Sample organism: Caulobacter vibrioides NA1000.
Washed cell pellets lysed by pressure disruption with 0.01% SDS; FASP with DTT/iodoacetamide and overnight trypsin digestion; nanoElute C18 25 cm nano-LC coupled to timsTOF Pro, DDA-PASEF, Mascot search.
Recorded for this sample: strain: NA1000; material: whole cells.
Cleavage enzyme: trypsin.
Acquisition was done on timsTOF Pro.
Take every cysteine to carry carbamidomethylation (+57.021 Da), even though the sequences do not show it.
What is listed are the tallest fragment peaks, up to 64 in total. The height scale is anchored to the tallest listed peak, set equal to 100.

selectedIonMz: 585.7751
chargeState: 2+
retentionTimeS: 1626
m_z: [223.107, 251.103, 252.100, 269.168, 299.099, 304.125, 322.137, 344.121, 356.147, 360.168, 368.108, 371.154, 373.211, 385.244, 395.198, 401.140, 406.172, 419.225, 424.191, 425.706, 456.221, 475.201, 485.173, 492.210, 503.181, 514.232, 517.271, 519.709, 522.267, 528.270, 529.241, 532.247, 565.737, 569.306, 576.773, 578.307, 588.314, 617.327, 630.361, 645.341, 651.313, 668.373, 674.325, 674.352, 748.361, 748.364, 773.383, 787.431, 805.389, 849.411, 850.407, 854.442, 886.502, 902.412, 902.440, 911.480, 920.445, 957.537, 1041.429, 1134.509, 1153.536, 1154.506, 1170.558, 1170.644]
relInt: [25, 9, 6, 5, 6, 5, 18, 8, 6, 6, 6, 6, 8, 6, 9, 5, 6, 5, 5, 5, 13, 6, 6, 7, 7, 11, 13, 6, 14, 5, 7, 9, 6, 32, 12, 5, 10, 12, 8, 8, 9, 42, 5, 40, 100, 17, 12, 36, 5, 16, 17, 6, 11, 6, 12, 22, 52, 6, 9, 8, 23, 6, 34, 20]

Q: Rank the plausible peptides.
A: SYATPEEFAR, firm

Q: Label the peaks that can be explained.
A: y6 at 748.361, y8 at 920.445, a2 at 223.107, b3 at 322.137, y7 isotope at 850.407, y7 at 849.411, y4 at 522.267, parent-H2O++ at 576.773, y8-H2O at 902.440, b2 at 251.103, y5 at 651.313, internal PEE at 356.147, b3-H2O at 304.125
Apparently also in the isolation window: LTAVLGPTNTGK (2+), giving b4 at 385.244, y4 at 419.225, y6 at 617.327, y8 at 787.431, y9 at 886.502, y10 at 957.537